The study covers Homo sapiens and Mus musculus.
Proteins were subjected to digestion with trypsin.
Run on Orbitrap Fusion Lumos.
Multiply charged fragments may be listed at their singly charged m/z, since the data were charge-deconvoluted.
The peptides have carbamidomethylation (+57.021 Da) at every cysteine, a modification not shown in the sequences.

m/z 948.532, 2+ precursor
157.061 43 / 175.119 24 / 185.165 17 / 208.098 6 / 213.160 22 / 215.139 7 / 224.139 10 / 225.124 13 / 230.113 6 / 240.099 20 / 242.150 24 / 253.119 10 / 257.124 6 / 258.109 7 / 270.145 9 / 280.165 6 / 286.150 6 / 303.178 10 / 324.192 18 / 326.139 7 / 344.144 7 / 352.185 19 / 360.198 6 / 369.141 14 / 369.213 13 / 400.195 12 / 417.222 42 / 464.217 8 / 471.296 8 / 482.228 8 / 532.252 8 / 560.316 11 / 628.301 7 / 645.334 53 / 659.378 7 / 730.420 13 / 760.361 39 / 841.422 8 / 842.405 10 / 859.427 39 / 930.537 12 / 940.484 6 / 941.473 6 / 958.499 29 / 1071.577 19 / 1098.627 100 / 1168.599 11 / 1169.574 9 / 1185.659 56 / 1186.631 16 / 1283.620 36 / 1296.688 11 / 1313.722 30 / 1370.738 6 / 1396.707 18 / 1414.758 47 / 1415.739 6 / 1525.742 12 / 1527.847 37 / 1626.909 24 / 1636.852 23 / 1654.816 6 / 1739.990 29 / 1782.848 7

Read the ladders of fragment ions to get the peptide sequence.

For precursor m/z 948.532 and charge 2+: neutral mass 1895.049 Da.

y ladder, read from the C-terminal end, beginning with water plus a proton (19.018):
y1 175.119: +156.101 = R
y2 303.178: +128.059 = Q
y3 360.198: +57.020 = G
y5 560.316: +200.118 = a mass that would fit L/I + S, or T + V
y6 659.378: +99.062 = V
y7 730.420: +71.042 = A
y9 930.537: +200.117 = a mass that would fit L/I + S, or T + V
y11 1098.627: +168.090 = a mass that would fit A + P
y12 1185.659: +87.032 = S
y13 1313.722: +128.063 = Q
y14 1414.758: +101.036 = T
y15 1527.847: +113.089 = L/I
y16 1626.909: +99.062 = V
y17 1739.990: +113.081 = L/I
Step from the final y ion to the whole peptide (MH+): 156.07 = N with the terminal +42.01

From a start of one proton (1.007), the b ions read from the N-terminal end:
b1 157.061: +156.054 = N with the terminal +42.01
b2 270.145: +113.084 = L/I
b3 369.213: +99.068 = V

Together the steps give [Acetyl]-NLVLTQS[gap 168.090][gap 200.117]AV[gap 200.118]GQR, with each open stretch written as its mass. L stands for leucine or isoleucine, which have the same mass.

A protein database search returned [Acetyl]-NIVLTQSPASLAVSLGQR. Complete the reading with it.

PA accounts for the 168.090 gap (calc. 168.090).
SL accounts for the 200.117 gap (calc. 200.116).
SL accounts for the 200.118 gap (calc. 200.116).
The peptide's calculated mass is 1895.048 Da.

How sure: firm, 99%
Ion assignments: 157.061 = b1, 175.119 = y1, 185.165 = int. IV-CO, 213.160 = int. IV, 215.139 = int. LT, 230.113 = int. TQ, 242.150 = a2, 253.119 = b2-NH3, 270.145 = b2, 286.150 = y2-NH3, 303.178 = y2, 352.185 = b3-NH3, 360.198 = y3, 369.213 = b3, 560.316 = y5, 659.378 = y6, 730.420 = y7, 930.537 = y9, 1098.627 = y11, 1185.659 = y12, 1296.688 = y13-NH3, 1313.722 = y13, 1414.758 = y14, 1527.847 = y15, 1626.909 = y16, 1739.990 = y17